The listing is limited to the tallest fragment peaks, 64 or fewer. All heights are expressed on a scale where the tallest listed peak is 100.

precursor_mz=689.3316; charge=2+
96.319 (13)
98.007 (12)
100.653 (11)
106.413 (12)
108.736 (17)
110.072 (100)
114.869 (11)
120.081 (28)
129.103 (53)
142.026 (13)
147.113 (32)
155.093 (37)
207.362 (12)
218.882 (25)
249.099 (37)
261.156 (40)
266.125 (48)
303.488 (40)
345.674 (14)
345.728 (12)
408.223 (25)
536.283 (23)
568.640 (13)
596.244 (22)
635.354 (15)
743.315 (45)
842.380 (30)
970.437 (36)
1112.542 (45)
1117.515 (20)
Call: HQSENFVQFNK (prob. 99%)
Modified residues: none; Formula: C61H88N18O19; Explained intensity: 71%; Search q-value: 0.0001; Residues whose order the peaks leave open: H1-Q2, S3-N5
Interpreted peaks:
| m/z | ion |
|---|---|
| 110.07 | immonium H |
| 120.08 | immonium F |
| 129.10 | y1-H2O |
| 147.11 | y1 |
| 249.10 | b2-NH3 |
| 261.16 | y2 |
| 266.13 | b2 |
| 408.22 | y3 |
| 536.28 | y4 |
| 596.24 | b5 |
| 635.35 | y5 |
| 743.32 | b6 |
| 842.38 | b7 |
| 970.44 | b8 |
| 1112.54 | y9 |
| 1117.52 | b9 |

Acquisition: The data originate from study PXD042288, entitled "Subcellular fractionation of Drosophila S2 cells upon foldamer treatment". The sample derives from Drosophila melanogaster. Experimental condition: material: cultured cells; medium: Schneider's Drosophila medium; time: 48 h. The proteins were cleaved with trypsin. Run on Q Exactive HF, fragmented with HCD.